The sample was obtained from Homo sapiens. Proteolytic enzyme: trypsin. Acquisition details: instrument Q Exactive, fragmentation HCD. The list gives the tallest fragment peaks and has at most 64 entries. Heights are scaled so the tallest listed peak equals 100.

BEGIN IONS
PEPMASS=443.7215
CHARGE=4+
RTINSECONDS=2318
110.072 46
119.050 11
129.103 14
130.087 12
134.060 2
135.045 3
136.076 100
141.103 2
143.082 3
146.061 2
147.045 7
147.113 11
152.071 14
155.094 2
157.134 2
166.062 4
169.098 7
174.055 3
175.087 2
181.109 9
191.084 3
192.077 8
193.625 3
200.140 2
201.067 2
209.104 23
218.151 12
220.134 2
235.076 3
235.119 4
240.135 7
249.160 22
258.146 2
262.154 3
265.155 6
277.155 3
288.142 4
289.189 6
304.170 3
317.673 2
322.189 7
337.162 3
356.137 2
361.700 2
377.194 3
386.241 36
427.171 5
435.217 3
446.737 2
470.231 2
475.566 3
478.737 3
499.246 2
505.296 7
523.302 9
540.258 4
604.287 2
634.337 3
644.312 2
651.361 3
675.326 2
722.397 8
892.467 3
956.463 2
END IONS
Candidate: YLAHW[Dioxidation]LSM[Oxidation]AQHPAAK
Probability: 85%
Close rivals: other, 15%
Modified residues: dioxidation on W5 and oxidation on M8
Calculated mass: 1770.8512 Da
Error: +3.2 ppm
Explained intensity: 81%
Protein: Phosphoenolpyruvate carboxykinase, cytosolic [GTP] (PCK1, P35558)
Protein positions: 493-507
Organism: Homo sapiens
Neutral mass: 1770.857 Da
Fragment ions: 110.072 imm(H); 129.103 y1-H2O; 130.087 y1-NH3; 136.076 imm(Y); 141.103 internal PA-CO; 143.082 internal AA; 147.113 y1; 169.098 internal PA; 181.109 internal AH-CO; 193.625 y4++; 200.140 y2-H2O; 209.104 internal AH; 218.151 y2; 235.076 internal SM[Oxidation]; 235.119 internal HP; 240.135 internal PAA; 249.160 a2; 262.154 y5++; 277.155 b2; 289.189 y3; 317.673 y6-NH3++; 322.189 internal LAH; 337.162 internal AQH; 356.137 internal HW[Dioxidation]; 361.700 y7++; 377.194 internal HPAA; 386.241 y4; 427.171 internal AHW[Dioxidation]; 435.217 y8++; 446.737 y9-CH4SO++; 475.566 y12+++; 478.737 y9++; 499.246 y13+++; 523.302 y5; 540.258 internal LAHW[Dioxidation]; 634.337 y6-NH3; 644.312 y11++; 651.361 y6; 722.397 y7; 892.467 y9-CH4SO; 956.463 y9